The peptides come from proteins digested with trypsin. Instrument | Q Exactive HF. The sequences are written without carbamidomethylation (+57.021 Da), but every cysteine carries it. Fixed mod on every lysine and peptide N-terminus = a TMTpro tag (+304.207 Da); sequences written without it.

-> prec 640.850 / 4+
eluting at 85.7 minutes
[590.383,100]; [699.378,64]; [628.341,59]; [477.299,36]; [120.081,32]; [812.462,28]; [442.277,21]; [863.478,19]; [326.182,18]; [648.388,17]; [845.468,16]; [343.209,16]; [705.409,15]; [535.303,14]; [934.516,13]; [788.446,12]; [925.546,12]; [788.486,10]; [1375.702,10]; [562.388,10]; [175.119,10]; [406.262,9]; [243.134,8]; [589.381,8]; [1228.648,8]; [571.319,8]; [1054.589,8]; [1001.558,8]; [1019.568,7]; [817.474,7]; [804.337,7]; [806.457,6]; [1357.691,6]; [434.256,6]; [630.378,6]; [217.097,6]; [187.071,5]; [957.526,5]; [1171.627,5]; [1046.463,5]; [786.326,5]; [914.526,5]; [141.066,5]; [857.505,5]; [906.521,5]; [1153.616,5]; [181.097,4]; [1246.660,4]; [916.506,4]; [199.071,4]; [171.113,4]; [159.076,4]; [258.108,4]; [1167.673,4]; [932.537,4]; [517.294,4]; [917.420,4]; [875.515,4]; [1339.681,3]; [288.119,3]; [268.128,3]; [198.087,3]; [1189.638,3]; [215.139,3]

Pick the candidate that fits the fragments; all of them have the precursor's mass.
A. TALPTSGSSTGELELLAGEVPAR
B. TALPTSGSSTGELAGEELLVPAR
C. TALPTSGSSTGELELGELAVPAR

Best fit: A
Matched fragment ions of the b and y series: 17 for A, 12 for B and 14 for C.

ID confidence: confident
Peak labels: 141.07 -> TG-H2O internal, 159.08 -> TG internal, 175.12 -> y1, 187.07 -> GE internal, 215.14 -> EL-CO internal, 243.13 -> EL internal, 258.11 -> AGE internal, 288.12 -> TGE internal, 326.18 -> y3-NH3, 343.21 -> y3, 406.26 -> b1, 442.28 -> y4, 477.30 -> b2, 562.39 -> a3, 571.32 -> y5, 590.38 -> b3, 628.34 -> y6, 699.38 -> y7, 788.49 -> b5, 812.46 -> y8, 857.51 -> b6-H2O, 875.52 -> b6, 914.53 -> b7-H2O, 925.55 -> y9, 932.54 -> b7, 1001.56 -> b8-H2O, 1019.57 -> b8, 1054.59 -> y10, 1167.67 -> y11, 1189.64 -> b10-H2O, 1246.66 -> b11-H2O, 1375.70 -> b12-H2O